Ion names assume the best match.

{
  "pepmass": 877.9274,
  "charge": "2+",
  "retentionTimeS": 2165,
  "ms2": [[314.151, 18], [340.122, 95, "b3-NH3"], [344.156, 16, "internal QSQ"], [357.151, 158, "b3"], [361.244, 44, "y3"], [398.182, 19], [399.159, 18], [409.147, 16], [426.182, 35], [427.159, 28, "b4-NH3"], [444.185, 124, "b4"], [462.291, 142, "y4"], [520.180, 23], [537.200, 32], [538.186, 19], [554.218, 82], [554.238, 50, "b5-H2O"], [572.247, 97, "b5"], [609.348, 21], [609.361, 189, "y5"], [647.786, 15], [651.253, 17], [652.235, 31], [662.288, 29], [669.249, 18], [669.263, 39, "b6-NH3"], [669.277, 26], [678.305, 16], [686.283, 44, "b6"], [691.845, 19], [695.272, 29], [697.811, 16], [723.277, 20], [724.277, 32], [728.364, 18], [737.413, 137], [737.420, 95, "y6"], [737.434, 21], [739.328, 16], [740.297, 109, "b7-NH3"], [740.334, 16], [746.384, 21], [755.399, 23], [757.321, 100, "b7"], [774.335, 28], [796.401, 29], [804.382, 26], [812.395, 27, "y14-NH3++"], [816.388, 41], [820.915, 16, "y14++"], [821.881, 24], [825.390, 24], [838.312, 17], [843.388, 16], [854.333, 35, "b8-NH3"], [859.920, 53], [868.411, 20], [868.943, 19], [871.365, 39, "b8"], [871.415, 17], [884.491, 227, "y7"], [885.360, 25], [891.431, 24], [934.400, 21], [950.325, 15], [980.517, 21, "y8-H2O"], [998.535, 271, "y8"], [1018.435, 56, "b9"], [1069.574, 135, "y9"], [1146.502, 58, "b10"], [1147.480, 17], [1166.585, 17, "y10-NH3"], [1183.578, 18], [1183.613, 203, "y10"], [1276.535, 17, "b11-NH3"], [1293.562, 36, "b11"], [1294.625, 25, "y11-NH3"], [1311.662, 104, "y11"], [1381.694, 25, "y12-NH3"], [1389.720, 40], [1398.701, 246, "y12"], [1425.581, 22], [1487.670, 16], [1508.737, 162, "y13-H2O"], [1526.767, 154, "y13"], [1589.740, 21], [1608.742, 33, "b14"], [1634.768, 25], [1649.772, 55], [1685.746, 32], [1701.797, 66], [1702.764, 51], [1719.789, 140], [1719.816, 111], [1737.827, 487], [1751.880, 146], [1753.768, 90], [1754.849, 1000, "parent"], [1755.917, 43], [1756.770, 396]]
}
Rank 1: NNQSQNANFQFTTLK 99%
Theoretical neutral mass: 1753.8384 Da; Share of listed intensity explained: 59%; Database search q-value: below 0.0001; Observed mass: 1753.840 Da; Order not shown by the fragments: T13-L14

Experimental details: Origin (species): Chryseobacterium nematophagum. Sample conditions: material: culture supernatant (secreted proteins); genotype: wild type; time: overnight culture; extract: TCA precipitation. Digestion was done with trypsin. The instrument in this experiment was timsTOF HT.